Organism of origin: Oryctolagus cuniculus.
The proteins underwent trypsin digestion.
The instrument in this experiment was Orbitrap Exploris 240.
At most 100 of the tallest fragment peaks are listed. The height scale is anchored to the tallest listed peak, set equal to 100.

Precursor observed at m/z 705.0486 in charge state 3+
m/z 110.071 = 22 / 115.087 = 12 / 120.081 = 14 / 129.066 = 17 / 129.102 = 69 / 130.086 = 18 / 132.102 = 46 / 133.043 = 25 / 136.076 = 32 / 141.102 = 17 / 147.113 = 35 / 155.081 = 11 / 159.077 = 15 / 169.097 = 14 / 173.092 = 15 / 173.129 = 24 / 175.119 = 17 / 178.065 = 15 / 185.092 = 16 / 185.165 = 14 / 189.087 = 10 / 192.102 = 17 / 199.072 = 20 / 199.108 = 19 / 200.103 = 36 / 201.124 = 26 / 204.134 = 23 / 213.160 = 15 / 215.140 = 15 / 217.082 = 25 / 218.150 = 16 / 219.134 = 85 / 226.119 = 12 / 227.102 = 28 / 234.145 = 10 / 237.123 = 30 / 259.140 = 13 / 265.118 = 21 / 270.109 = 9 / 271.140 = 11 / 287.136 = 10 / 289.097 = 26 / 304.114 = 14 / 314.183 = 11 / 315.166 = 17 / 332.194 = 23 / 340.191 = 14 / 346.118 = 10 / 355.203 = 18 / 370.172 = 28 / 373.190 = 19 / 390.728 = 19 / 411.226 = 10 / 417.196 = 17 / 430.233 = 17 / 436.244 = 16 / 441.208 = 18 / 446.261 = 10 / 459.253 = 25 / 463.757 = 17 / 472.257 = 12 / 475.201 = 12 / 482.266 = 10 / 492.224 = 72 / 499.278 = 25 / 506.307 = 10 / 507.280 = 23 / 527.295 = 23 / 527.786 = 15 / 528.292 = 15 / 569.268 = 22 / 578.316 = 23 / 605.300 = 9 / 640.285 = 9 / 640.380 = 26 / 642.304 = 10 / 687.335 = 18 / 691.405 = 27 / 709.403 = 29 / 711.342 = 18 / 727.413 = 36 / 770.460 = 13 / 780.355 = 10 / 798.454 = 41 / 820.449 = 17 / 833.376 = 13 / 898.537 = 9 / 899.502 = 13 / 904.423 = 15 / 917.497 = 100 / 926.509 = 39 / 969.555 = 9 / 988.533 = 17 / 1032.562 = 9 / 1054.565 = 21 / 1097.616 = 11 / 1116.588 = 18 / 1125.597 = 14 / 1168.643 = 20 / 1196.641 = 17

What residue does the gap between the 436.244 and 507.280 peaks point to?
A residue mass of 71.037, that of alanine (A), matches the observed gap of 71.036.

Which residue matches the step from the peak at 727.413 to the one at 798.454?
Observed difference: 71.041. Matching residue: alanine (A). Residue mass: 71.037.

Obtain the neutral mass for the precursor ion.
2112.124 Da. Working: subtract the proton mass 1.00728 from the m/z, then multiply by 3.

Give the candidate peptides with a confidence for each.
RLQELSAQAGAAPELAATTSK (high, 99%)

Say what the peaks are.
147.113 → y1
234.145 → y2
436.244 → y4
507.280 → y5
578.316 → y6
691.405 → y7
820.449 → y8
917.497 → y9
459.253 → y9++
988.533 → y10
1116.588 → y12
527.295 → b4
640.380 → b5
727.413 → b6
798.454 → b7
926.509 → b8
463.757 → b8++
499.278 → b9++
1054.565 → b10
527.786 → b10++
1125.597 → b11
1196.641 → b12
129.102 → y1-H2O
130.086 → y1-NH3
709.403 → b6-H2O
355.203 → b6-H2O++
390.728 → b7-H2O++
770.460 → a7
1097.616 → a11
1168.643 → a12
200.103 → int. AGA
271.140 → int. AQA
287.136 → int. SAQ
340.191 → int. PEL
411.226 → int. APEL
482.266 → int. PELAA
528.292 → b10++ M+1